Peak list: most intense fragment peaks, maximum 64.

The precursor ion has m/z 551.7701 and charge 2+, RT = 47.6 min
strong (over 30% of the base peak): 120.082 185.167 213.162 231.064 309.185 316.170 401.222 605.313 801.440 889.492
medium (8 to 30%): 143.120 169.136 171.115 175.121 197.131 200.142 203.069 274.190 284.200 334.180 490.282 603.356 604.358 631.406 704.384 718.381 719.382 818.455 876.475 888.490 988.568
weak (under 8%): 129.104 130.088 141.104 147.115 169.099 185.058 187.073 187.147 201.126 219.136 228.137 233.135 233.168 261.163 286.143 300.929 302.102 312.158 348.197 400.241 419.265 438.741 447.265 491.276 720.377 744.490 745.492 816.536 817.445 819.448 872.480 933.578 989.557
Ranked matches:
  DDAPVDALMR: 0.99
Explained intensity: 23% | Bond coverage: 6 of 9
Annotated peaks: 801.440: y7; 401.222: y7^2; 231.064: b2; 605.313: y5; 704.384: y6; 490.282: y4; 175.121: y1; 203.069: a2; 872.480: y8; 286.143: internal VDA; 312.158: internal PVD; 302.102: b3
Likely interfering peptide: IVAVDLSEVR, 2+, precursor 550.83. Ions: 213.162: b2; 274.190: y2; 284.200: b3; 603.356: y5; 718.381: y6; 888.490: y8

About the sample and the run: Conditions of this sample: material: bacterial cells; medium: meat simulation medium; time: exponential growth phase. For digestion, trypsin was used. The peptide ions were fragmented by HCD; the mass spectrometer was Q Exactive HF-X.